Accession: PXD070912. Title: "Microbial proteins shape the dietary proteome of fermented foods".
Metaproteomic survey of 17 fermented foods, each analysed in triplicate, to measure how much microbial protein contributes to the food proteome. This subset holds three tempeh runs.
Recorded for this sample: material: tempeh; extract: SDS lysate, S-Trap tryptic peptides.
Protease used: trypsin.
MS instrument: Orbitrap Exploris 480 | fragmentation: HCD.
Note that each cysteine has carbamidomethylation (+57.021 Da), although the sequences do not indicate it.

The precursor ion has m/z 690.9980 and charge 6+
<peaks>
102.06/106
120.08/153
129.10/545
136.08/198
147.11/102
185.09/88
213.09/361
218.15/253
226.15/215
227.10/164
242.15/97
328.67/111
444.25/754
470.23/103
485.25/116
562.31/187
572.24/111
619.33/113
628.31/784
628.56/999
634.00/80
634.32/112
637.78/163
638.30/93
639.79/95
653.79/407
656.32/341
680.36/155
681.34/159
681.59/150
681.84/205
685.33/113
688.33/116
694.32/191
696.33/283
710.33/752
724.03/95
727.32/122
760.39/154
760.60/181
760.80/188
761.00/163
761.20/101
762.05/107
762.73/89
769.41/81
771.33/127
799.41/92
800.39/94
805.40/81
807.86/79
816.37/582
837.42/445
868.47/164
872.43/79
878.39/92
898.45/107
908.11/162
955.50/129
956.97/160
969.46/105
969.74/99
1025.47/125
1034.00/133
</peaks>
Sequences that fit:
1. KPEDWDDKEYIPDPEDKKPEGYDDIPKELPDPEAK: fairly high
Modified residues: none
Calculated mass: 4139.9375 Da
Error: +1.6 ppm
Backbone bonds with an ion: 15 of 34
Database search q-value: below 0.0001
Observed mass: 4139.944 Da
Order not shown by the fragments: K1-P2, E3-D4, W5-D6, D7-Y10, P12-D13, P14-E15, D16-K18, P19-I25, P26-K27, P30-D31, P32-E33
Labelled peaks:
m/z 444.25: y4
m/z 710.33: b11++
m/z 816.37: b13++
m/z 129.10: y1-H2O
m/z 837.42: y22+++
m/z 653.79: b10++
m/z 213.09: internal PD
m/z 656.32: y6
m/z 218.15: y2
m/z 226.15: b2
m/z 136.08: immonium Y
m/z 562.31: y10++
m/z 227.10: b4-NH3++
m/z 908.11: y24+++
m/z 956.97: y17++
m/z 771.33: b6
m/z 328.67: y6++
m/z 898.45: y8
m/z 762.05: y20+++
m/z 102.06: immonium E
m/z 470.23: b4
m/z 147.11: y1
m/z 638.30: b5-H2O
m/z 185.09: internal PD-CO
m/z 769.41: y7
m/z 807.86: b13-NH3++